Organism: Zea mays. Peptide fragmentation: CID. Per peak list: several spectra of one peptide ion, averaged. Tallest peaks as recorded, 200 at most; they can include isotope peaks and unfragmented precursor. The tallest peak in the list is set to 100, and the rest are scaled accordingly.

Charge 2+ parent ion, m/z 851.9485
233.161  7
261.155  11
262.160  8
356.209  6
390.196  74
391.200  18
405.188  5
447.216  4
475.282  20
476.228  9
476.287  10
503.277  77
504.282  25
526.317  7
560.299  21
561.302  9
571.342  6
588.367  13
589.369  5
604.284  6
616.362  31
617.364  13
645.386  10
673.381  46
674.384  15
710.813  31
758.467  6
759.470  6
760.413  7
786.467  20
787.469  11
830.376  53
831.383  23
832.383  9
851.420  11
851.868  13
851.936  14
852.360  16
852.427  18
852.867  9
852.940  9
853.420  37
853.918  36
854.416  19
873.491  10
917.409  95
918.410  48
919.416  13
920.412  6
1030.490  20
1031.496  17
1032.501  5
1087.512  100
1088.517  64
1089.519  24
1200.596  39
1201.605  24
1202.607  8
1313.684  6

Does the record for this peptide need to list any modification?
No, nothing to report.

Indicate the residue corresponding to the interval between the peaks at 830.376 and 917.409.
Peak-to-peak difference 87.033; matches serine (S), residue mass 87.032.

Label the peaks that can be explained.
a(2) 233.161, b(2) 261.155, int EII 356.209, b(3) 390.196, b(3) iso1 391.200, y(3) 405.188, a(4) 475.282, y(4) 476.228, a(4) iso1 476.287, b(4) 503.277, b(4) iso1 504.282, a(5) 588.367, a(5) iso1 589.369, y(5) 604.284, b(5) 616.362, b(5) iso1 617.364, a(6) 645.386, b(6) 673.381, b(6) iso1 674.384, a(7) 758.467, b(7) 786.467, b(7) iso1 787.469, y(7) 830.376, y(7) iso1 831.383, y(7) iso2 832.383, precursor 2+ 851.936, precursor 2+ iso1 852.427, precursor 2+ iso2 852.940, b(8) 873.491, y(8) 917.409, y(8) iso1 918.410, y(8) iso2 919.416, y(8) iso3 920.412, y(9) 1030.490, y(9) iso1 1031.496, y(9) iso2 1032.501, y(10) 1087.512, y(10) iso1 1088.517, y(10) iso2 1089.519, y(11) 1200.596, y(11) iso1 1201.605, y(11) iso2 1202.607, y(12) 1313.684

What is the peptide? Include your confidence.
IFEIIGISPEQAEEK
Reliability: near certain

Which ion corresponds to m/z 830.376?
The signal at m/z 830.376 corresponds to y(7), namely the last 7 residues (PEQAEEK), charge 1+.